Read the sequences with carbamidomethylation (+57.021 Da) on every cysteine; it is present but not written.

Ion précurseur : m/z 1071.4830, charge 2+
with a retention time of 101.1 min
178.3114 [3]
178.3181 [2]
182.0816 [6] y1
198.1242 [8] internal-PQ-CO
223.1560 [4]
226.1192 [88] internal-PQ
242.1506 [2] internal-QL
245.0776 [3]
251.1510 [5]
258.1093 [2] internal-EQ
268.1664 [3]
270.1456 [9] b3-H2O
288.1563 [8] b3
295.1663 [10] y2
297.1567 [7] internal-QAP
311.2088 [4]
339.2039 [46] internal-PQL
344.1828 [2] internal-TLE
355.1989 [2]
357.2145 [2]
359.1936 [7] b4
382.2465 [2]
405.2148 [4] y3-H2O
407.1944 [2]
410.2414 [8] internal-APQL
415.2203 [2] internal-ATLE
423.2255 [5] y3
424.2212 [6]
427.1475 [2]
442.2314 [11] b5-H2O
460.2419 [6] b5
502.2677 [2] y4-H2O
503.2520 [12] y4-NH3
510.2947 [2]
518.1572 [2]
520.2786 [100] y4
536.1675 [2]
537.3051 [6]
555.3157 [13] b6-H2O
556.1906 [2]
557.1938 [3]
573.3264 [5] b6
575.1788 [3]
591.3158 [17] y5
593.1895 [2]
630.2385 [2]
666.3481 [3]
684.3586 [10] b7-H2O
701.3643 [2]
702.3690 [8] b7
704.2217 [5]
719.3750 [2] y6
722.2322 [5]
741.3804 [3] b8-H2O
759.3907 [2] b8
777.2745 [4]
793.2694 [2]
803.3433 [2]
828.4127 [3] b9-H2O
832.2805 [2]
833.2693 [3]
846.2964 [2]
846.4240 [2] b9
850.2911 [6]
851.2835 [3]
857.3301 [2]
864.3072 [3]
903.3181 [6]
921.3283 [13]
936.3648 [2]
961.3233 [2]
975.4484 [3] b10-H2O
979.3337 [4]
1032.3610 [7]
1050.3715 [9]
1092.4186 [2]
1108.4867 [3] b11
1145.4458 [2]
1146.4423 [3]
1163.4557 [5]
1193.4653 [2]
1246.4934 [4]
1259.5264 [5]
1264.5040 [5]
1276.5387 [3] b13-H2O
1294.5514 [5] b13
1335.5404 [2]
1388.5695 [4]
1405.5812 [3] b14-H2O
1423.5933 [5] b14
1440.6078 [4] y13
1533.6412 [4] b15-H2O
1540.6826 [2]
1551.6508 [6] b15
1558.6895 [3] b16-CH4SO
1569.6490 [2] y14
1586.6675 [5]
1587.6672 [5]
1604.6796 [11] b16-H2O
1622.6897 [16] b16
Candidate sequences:
  SSLATLEGSM(ox)DGEEQAPQLY (confidence 99%)
Formula: C89H140N22O37S | Calculated mass: 2140.9470 Da | Intensity explained: 71% | Bonds covered: 15 of 19 | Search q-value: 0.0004 | Protein's organism: Homo sapiens | Neutral mass: 2140.951 Da | Stretches of unproven order: S1-L3, M10-D11, G12-E13

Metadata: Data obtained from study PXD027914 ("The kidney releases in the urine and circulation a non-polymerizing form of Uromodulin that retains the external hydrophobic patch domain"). Material from Homo sapiens was analysed. Conditions of this sample: method: Orbitrap Fusion Lumos, chymotrypsin digest, EThcD. Peptides were generated by digestion with chymotrypsin. Note that fragmentation was by HCD.